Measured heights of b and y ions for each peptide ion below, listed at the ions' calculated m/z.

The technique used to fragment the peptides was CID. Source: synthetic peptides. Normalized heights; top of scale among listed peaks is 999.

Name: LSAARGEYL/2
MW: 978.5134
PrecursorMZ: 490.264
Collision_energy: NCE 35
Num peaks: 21
201.123 220 b2+
250.153 20 b5++
272.160 20 b3+
278.664 260 b6++
295.165 490 y2+
319.169 20 y5++
343.198 330 b4+
354.687 30 y6++
390.206 140 y7++
424.208 110 y3+
424.717 739 b8++
433.722 170 y8++
481.229 739 y4+
499.299 170 b5+
556.320 50 b6+
637.330 120 y5+
685.363 799 b7+
708.367 260 y6+
779.405 999 y7+
848.426 659 b8+
866.437 380 y8+

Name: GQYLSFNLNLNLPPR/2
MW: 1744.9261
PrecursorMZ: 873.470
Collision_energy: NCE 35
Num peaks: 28
272.172 20 y2+
349.151 50 b3+
369.224 999 y3+
412.243 10 y7++
462.235 40 b4+
482.309 160 y4+
549.267 40 b5+
596.352 180 y5+
642.857 20 y11++
696.335 40 b6+
699.399 20 y12++
709.436 120 y6+
780.930 40 y13++
810.378 30 b7+
823.478 260 y7+
844.960 20 y14++
923.462 50 b8+
936.562 120 y8+
1037.505 30 b9+
1050.605 180 y9+
1150.589 60 b10+
1197.674 130 y10+
1264.632 60 b11+
1284.706 220 y11+
1377.716 579 b12+
1397.790 40 y12+
1474.769 10 b13+
1571.822 10 b14+

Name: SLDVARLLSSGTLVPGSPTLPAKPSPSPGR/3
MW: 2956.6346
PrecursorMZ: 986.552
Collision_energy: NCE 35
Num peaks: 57
329.193 30 y3+
413.233 20 y8++
486.256 10 b5+
497.277 50 y10++
513.278 30 y5+
521.798 20 b10++
600.310 30 y6+
642.357 50 b6+
652.870 70 y13++
657.375 30 b13++
696.386 30 y14++
697.363 480 y7+
706.909 70 b14++
724.896 30 y15++
755.441 90 b7+
773.423 999 y16++
783.946 20 b16++
822.957 80 y17++
825.458 40 y8+
827.462 40 b17++
868.525 100 b8+
875.989 20 b18++
879.499 30 y18++
896.495 80 y9+
926.512 50 b19++
930.023 40 y19++
955.557 190 b9+
958.534 120 y20++
993.548 290 y10+
1031.581 10 b21++
1042.589 60 b10+
1045.566 70 y22++
1067.099 30 b22++
1099.611 40 b11+
1102.108 20 y23++
1106.632 50 y11+
1131.147 40 b23++
1158.650 30 y24++
1179.673 60 b24++
1200.658 80 b12+
1207.679 30 y12+
1223.189 40 b25++
1236.700 50 y25++
1271.716 40 b26++
1304.732 160 y13+
1313.742 140 b13+
1315.232 80 b27++
1321.753 20 y27++
1391.764 20 y14+
1392.269 40 b29++
1412.811 599 b14+
1448.786 60 y15+
1545.838 380 y16+
1566.885 20 b16+
1644.907 20 y17+
1653.917 70 b17+
1965.102 30 b20+

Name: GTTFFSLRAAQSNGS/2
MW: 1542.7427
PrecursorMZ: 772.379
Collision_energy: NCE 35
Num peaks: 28
277.114 20 y3+
364.146 61 y4+
452.236 41 y9++
455.743 82 b8++
492.205 102 y5+
495.752 20 y10++
526.780 41 b10++
554.261 285 b5+
563.242 41 y6+
569.286 61 y11++
590.809 61 b11++
634.279 102 y7+
641.293 82 b6+
642.820 41 y12++
691.347 122 b13++
693.344 20 y13++
719.857 428 b14++
743.868 489 y14++
754.377 999 b7+
790.380 61 y8+
903.464 41 y9+
910.478 163 b8+
981.515 122 b9+
990.496 82 y10+
1052.552 367 b10+
1137.565 41 y11+
1180.611 367 b11+
1267.643 61 b12+

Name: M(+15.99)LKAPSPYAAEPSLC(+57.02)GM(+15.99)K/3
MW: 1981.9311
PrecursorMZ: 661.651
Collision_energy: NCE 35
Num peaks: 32
261.127 20 b2+
351.170 40 y3+
371.202 30 b7++
389.222 10 b3+
404.688 430 y7++
452.733 40 b8++
460.259 40 b4+
469.210 50 y8++
488.252 240 b9++
504.728 50 y9++
511.200 50 y4+
523.771 350 b10++
540.247 20 y10++
557.312 10 b5+
588.292 889 b11++
624.284 20 y5+
636.818 20 b12++
644.344 130 b6+
680.334 10 b13++
711.316 20 y6+
736.876 50 b14++
808.369 999 y7+
816.892 30 b15++
845.402 10 b16++
904.460 50 b8+
918.920 80 b17++
937.412 90 y8+
975.497 40 b9+
1008.449 40 y9+
1046.534 40 b10+
1079.486 20 y10+
1175.577 110 b11+

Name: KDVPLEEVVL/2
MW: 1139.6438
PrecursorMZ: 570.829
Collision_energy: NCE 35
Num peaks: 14
231.170 80 y2+
330.239 20 y3+
343.198 140 b3+
406.213 10 b7++
455.748 360 b8++
459.281 40 y4+
505.282 999 b9++
553.334 30 b5+
588.324 10 y5+
682.377 70 b6+
798.461 140 y7+
811.420 80 b7+
910.488 390 b8+
1009.556 200 b9+

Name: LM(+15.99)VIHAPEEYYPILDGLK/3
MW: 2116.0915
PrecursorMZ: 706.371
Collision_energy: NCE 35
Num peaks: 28
261.127 10 b2+
317.218 30 y3+
378.237 130 y7++
432.245 20 y4+
454.239 20 b8++
459.768 110 y8++
518.760 70 b9++
541.300 10 y9++
545.329 50 y5+
600.292 370 b10++
610.338 20 b5+
658.413 40 y6+
681.824 559 b11++
718.869 30 y12++
730.350 10 b12++
754.388 20 y13++
755.466 999 y7+
786.892 20 b13++
822.917 20 y14++
843.434 20 b14++
879.459 30 y15++
907.471 20 b8+
918.529 160 y8+
929.458 150 b16++
1036.513 80 b9+
1081.593 40 y9+
1199.577 120 b10+
1362.640 60 b11+

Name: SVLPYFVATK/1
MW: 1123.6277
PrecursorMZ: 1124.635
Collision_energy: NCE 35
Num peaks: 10
418.266 90 y4+
560.308 30 b5+
565.334 140 y5+
707.376 90 b6+
728.398 30 y6+
806.445 110 b7+
825.451 999 y7+
877.482 60 b8+
938.535 270 y8+
978.529 50 b9+